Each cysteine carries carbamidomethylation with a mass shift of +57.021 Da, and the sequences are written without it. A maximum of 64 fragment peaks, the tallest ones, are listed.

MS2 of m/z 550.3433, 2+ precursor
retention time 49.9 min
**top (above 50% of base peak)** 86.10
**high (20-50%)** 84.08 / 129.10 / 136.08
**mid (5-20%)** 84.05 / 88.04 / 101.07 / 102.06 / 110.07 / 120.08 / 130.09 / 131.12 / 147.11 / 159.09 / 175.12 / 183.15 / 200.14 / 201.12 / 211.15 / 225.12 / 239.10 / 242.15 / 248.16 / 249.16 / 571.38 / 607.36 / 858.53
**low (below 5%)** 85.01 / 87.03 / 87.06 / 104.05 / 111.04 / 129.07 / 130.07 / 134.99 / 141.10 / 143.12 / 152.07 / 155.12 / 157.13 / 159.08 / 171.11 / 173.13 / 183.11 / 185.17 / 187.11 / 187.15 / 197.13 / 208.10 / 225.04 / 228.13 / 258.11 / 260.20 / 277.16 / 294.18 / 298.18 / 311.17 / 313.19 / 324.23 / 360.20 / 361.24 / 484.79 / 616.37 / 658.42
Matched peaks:
  147.11 y1
  248.16 y2
  361.24 y3
  571.38 y5
  658.42 y6
  858.53 y8
  242.15 b2
  129.10 y1-H2O
  130.09 y1-NH3
  484.79 y9-H2O 2+
  225.12 b2-NH3
  311.17 b3-H2O
  298.18 internal ISP
  324.23 internal PLI
  84.05 Imm-Q-NH3
  84.08 Imm-K-NH3
  86.10 Imm-L/I
  101.07 Imm-Q
Best candidate: IQSISPLITK
Conf.: 99%
Also possible: nothing close
PTMs: none | Monoisotopic mass: 1098.6649 Da | Mass error: +6.5 ppm | Share of listed intensity explained: 50% | Bonds covered: 6 of 9 | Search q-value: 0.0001 | Protein match: Putative pyridine nucleotide-disulfide oxidoreductase (nox, Q1Q0R7) | Species: Kuenenia stuttgartiensis | Precursor neutral mass: 1098.672 Da | Order not fixed by the main ion series: I1-Q2, S3-I4, P6-L7

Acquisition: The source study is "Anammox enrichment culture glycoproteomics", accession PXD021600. The study's record names Candidatus Kuenenia stuttgartensis and Candidatus Brocadia sapporoensis. Sample details: material: enrichment culture biomass. Proteolytic enzyme: trypsin. MS2 spectra: HCD, acquired on Q Exactive.